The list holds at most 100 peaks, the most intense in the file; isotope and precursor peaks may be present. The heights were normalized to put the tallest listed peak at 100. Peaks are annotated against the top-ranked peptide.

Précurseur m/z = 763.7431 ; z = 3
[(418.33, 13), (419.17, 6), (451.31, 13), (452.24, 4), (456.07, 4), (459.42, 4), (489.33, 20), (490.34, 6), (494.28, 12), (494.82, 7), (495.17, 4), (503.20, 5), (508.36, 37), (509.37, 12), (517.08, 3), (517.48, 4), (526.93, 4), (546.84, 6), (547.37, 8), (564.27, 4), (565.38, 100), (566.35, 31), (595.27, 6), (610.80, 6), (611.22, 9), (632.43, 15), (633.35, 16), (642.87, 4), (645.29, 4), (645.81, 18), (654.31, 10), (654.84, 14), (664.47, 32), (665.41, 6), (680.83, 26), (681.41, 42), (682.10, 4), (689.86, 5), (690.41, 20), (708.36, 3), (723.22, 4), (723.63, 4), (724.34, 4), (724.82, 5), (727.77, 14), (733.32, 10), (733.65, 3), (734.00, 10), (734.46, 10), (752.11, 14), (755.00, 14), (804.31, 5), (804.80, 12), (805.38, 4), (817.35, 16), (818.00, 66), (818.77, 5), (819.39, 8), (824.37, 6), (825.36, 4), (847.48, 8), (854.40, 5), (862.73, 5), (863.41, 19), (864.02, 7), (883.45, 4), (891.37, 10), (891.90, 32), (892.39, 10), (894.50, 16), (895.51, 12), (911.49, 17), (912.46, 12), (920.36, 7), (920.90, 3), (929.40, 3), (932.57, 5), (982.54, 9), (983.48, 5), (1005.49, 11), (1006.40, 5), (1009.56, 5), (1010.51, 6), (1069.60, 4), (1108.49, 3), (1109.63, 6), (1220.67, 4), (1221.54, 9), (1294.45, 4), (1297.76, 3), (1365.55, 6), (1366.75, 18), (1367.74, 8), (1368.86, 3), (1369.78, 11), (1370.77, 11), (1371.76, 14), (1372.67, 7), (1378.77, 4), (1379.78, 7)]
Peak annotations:
- y1+, 451.31
- y2+, 508.36
- y3+, 565.38
- y4+, 664.47
- y6+, 911.49
- y7+, 982.54
- y8+, 1069.60
- y10++, 642.87
- b1+, 418.33
- b2+, 489.33
- b5+, 847.48
- b7+, 1005.49
- b8++, 546.84
- b9+, 1220.67
- b9++, 610.80
- b10++, 654.84
- b11+, 1378.77
- b11++, 689.86
- b12++, 733.32
- b14++, 863.41
- b15++, 891.90
- y6-NH3+, 894.50
- b11-H2O++, 680.83
- y1+ 13C, 452.24
- y2+ 13C, 509.37
- y3+ 13C, 566.35
- y4+ 13C, 665.41
- y6+ 13C, 912.46
- y7+ 13C, 983.48
- b7+ 13C, 1006.40
Likeliest peptide: [+304.2071]-LAPNFSASQSASC[+57.0215]VGGK[+304.2071]
Confidence: 99%
Mods: a TMTpro tag on the N-terminus, carbamidomethylation on C13 and a TMTpro tag on K17
Monoisotopic mass: 2288.2080 Da
Bond coverage: 13 of 16
Species: Streptomyces formicae
Measured neutral mass: 2288.207 Da
Termini: one end was not made by the enzyme
Order taken from the database: P3-F5, S6-A7

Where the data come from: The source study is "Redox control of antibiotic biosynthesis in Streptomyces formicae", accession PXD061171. Biological source: Streptomyces formicae. Sample conditions: material: whole-cell biomass; medium: SFM agar; time: 5 days growth. Digestion enzyme: trypsin. Fragmentation was carried out by CID, with Orbitrap Eclipse as the instrument. Expect fragment mass errors of up to 0.5 m/z.